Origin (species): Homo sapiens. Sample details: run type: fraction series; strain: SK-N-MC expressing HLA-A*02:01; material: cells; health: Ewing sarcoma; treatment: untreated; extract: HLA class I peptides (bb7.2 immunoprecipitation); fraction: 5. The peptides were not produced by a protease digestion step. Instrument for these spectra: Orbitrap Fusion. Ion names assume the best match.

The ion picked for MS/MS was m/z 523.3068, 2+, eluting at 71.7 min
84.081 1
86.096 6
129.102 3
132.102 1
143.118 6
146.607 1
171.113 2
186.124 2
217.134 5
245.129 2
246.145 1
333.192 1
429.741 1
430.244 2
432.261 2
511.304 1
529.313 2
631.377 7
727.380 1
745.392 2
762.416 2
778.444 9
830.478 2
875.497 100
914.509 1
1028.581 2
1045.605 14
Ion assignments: {"y1 +L": 132.10, "y2 +N": 246.15, "y6": 631.38, "y7 +F": 778.44, "y8 +P": 875.50, "b2 +GL": 171.11, "b9": 914.51, "y8-NH3++": 429.74, "a2": 143.12, "p": 1045.61, "int GK": 186.12, "int PF-CO": 217.13, "int PF": 245.13, "int FGK": 333.19, "int PFGK": 430.24, "int FGKV": 432.26, "int PFGKV": 529.31, "imm K-NH3": 84.08, "imm L/I": 86.10}
Peptide call: GLPFGKVTNL - 0.65; else GLPFGKVTNI - 0.35
Mass alone cannot separate the I and L versions.